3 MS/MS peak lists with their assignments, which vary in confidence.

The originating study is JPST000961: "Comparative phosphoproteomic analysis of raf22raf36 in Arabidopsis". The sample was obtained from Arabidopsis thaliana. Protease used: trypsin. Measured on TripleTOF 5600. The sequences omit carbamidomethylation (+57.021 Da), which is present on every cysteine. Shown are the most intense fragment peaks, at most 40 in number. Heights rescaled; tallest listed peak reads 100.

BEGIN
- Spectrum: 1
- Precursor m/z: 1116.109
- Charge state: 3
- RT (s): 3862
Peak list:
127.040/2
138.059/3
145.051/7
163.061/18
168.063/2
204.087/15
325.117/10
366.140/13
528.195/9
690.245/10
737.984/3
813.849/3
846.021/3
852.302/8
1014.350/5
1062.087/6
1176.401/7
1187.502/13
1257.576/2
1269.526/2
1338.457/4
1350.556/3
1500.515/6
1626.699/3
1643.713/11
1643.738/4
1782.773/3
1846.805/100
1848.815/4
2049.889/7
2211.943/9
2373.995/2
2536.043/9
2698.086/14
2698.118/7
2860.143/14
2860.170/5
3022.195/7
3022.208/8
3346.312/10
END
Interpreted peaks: no assignments
Interpretation: no confident match

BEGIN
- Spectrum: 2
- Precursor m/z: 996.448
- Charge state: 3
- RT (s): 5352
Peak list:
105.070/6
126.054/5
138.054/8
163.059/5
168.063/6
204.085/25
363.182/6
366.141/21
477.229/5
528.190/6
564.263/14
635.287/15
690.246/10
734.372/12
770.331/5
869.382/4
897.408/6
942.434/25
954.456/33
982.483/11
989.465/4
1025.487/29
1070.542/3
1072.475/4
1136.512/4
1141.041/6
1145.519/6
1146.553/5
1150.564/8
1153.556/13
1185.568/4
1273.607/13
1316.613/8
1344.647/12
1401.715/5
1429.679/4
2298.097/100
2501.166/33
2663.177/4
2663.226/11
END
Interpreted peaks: y3 +SEK (363.182), y4 +N (477.229), y5 +S (564.263), y7 +VA (734.372), y9 +GY (954.456), y10 +A (1025.487), y11 +Q (1153.556), y12 +Y (1316.613), y13 +L (1429.679), b9 (1070.542), y11-17 (1136.512), b12-17 (1344.647), ox HexNAc fragment (138.054), ox HexNAc-2H2O (168.063), ox HexNAc (204.085), ox HexHexNAc (366.141), ox Hex2HexNAc (528.190), Y4^3+ (942.434), Y1 (2298.097), Y2 (2501.166), Y3 (2663.226)
Interpretation: HN[Glycan:HexNAc2Hex3]VTDVLYQAGYVASNSEK, high, 90%

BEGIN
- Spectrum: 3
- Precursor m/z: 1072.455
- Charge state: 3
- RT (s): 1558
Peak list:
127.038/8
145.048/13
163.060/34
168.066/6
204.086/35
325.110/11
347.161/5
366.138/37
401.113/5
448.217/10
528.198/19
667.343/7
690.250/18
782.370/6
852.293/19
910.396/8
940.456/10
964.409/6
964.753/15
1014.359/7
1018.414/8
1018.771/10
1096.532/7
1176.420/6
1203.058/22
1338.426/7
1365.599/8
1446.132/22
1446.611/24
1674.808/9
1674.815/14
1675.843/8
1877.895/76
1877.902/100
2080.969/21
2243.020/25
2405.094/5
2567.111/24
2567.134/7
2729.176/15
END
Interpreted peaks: y3 +GDR (347.161), y4 +T (448.217), b6 (667.343), b7 +D (782.370), ox HexNAc-2H2O (168.066), ox HexNAc (204.086), ox HexHexNAc (366.138), ox Hex2HexNAc (528.198), Y4^2+ (1203.058), Y0 (1674.815), Y1 (1877.895), Y2 (2080.969), Y3 (2243.020), Y4 (2405.094), Y5 (2567.134)
Interpretation: FGLSYVDFAN[Glycan:HexNAc2Hex7]ITGDR, high, 90%